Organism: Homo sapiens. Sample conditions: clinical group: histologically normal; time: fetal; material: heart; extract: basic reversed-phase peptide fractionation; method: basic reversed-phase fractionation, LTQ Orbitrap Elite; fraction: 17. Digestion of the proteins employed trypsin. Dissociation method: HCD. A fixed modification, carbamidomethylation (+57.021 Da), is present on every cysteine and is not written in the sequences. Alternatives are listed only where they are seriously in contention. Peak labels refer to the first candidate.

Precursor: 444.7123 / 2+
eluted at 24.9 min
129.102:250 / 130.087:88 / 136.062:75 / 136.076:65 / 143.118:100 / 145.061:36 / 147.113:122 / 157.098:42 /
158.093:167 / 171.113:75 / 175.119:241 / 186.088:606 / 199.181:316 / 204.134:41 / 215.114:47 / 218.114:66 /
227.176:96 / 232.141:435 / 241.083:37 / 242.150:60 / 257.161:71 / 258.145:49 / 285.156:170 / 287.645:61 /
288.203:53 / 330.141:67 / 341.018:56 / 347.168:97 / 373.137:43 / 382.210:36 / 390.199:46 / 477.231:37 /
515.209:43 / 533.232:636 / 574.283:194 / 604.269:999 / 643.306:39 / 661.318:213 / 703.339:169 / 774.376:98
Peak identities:
175.12 y1 +R
232.14 y2 +G
347.17 y3 +D
533.23 y5 +GE
604.27 y6 +A
703.34 y7 +V
774.38 y8 +A
186.09 b2 +(+43.01)-AA
285.16 b3 +V
215.11 y2-NH3
330.14 y3-NH3
158.09 a2
257.16 a3
143.12 int(AV-CO)
171.11 int(AV)
242.15 int(AVA)
373.14 int(AGED)
Best hit: (+43.01)-AAVAGEDGR (secure)
Calculated mass: 887.4097 Da
Mass error: +0.4 ppm
Share of listed intensity explained: 66%